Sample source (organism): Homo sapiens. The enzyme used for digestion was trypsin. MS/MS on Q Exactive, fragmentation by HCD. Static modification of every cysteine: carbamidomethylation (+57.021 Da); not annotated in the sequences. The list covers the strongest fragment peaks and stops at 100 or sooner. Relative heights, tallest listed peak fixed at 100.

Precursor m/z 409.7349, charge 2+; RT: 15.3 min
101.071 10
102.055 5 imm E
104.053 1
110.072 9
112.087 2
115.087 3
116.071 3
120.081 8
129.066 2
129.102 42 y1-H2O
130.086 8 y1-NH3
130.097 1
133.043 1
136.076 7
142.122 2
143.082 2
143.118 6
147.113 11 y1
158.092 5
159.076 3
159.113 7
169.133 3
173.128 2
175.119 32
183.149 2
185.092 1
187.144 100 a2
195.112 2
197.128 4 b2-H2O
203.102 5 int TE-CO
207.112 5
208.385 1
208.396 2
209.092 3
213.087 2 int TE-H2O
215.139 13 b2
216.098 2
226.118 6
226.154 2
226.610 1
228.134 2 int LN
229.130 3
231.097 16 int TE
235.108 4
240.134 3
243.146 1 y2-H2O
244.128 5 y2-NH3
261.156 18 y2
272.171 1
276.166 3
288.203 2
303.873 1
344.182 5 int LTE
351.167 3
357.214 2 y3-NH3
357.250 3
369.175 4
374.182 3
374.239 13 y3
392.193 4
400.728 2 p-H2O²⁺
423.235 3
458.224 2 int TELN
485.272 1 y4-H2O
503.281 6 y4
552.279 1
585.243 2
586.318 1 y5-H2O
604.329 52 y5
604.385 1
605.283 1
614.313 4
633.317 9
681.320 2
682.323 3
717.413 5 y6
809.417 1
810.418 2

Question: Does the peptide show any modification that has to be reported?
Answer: No reportable modification.

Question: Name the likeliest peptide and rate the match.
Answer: TLTELNK
Est. probability: 99%
Probably mixed in: EKEM(ox)ASMKEEFTR, charge 4, m/z 408.69; its peaks: 175.119 = y1, 276.166 = y2, 423.235 = y3, 552.279 = y4, 681.320 = y5, 809.417 = y6